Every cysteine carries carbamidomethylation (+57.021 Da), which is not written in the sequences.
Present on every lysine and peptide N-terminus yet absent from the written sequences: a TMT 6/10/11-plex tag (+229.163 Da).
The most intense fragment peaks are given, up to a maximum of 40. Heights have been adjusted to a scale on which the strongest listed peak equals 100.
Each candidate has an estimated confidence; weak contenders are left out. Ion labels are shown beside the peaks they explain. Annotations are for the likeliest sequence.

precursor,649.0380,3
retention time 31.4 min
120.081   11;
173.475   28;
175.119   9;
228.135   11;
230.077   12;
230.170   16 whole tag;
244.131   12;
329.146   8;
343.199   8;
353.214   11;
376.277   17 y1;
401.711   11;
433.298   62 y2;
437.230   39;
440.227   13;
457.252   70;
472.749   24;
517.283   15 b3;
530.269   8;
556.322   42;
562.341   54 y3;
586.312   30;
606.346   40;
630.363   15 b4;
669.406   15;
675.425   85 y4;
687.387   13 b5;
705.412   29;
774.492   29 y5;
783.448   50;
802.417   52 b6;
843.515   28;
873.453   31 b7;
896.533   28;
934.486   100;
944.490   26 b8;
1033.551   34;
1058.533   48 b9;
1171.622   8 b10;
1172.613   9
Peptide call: AESLGDAANLVLEGK - 99%
Theoretical neutral mass: 1944.0934 Da | Error: -0.6 ppm | Share of listed intensity explained: 41% | Cleavages seen: 12 of 14 | From protein: Protein ENHANCED DISEASE RESISTANCE 2 C-terminal domain-containing protein (CHLRE_17g745697v5, A0A2K3CS36) | Protein's organism: Chlamydomonas reinhardtii | Neutral mass: 1944.092 Da | Order taken from the database: A1-S3

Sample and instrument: This one is from Chlamydomonas reinhardtii. The sample: material: extracellular vesicles from culture medium. The enzyme used for digestion was trypsin. Acquired on Orbitrap Fusion with HCD.